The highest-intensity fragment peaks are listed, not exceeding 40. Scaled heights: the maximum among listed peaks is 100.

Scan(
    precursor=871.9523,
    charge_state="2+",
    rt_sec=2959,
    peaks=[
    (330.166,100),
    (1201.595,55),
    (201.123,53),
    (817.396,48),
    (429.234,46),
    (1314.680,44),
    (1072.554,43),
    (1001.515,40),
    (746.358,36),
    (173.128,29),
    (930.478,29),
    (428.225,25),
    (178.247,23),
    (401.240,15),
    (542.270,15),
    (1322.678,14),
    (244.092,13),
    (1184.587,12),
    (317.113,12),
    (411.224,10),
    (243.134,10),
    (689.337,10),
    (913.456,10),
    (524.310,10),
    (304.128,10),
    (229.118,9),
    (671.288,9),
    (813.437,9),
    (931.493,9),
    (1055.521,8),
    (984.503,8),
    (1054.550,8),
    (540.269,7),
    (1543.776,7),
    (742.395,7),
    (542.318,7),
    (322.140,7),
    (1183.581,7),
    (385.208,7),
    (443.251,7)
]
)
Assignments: 330.17 is b3; 1201.60 is y11; 201.12 is b2; 817.40 is y7; 429.23 is b4; 1314.68 is y12; 1072.55 is y10; 1001.52 is y9; 746.36 is y6; 173.13 is a2; 930.48 is y8; 428.23 is y3; 401.24 is a4; 542.27 is y4; 411.22 is b4-18; 243.13 is int(LE); 689.34 is y5; 913.46 is y8-17; 524.31 is b5-18; 229.12 is int(EV); 813.44 is b8; 1055.52 is y10-17; 1054.55 is y10-18; 742.40 is b7; 542.32 is b5; 1183.58 is y11-18; 385.21 is int(IEAA)
Peptide: SLEVIEAALAGFNH[Carbamidomethyl]SK
ID confidence: likely
Not ruled out: n/a

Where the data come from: Sample from Prevotella intermedia ATCC 25611 = DSM 20706. Experimental condition: strain: ATCC 25611. The protease here was trypsin. The mass spectrometer used for acquisition was Orbitrap Fusion Lumos.